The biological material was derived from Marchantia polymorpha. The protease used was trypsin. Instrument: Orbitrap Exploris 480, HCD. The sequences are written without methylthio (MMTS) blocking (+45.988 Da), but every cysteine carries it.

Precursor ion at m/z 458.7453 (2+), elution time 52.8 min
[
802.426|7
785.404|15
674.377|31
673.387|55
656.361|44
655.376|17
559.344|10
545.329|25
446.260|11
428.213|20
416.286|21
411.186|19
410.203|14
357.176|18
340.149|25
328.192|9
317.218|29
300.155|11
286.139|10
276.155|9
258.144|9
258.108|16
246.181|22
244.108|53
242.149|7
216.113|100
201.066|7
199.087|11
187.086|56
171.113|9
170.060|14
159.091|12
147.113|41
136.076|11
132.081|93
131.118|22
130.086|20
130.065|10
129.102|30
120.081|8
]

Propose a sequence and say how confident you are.
GWQEVAVK [confident, 99%]

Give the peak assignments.
216.113: a2, 673.387: y6, 244.108: b2, 656.361: y6-NH3, 147.113: y1, 129.102: y1-H2O, 317.218: y3, 545.329: y5, 246.181: y2, 416.286: y4, 428.213: int. QEVA, 130.086: y1-NH3, 357.176: int. QEV, 655.376: y6-H2O, 258.108: int. QE, 159.091: immonium W, 300.155: int. EVA, 171.113: int. VA, 328.192: y6-H2O(2+)

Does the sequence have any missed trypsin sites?
Zero.

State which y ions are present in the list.
y1, y2, y3, y4, y5 and y6.

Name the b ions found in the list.
b2.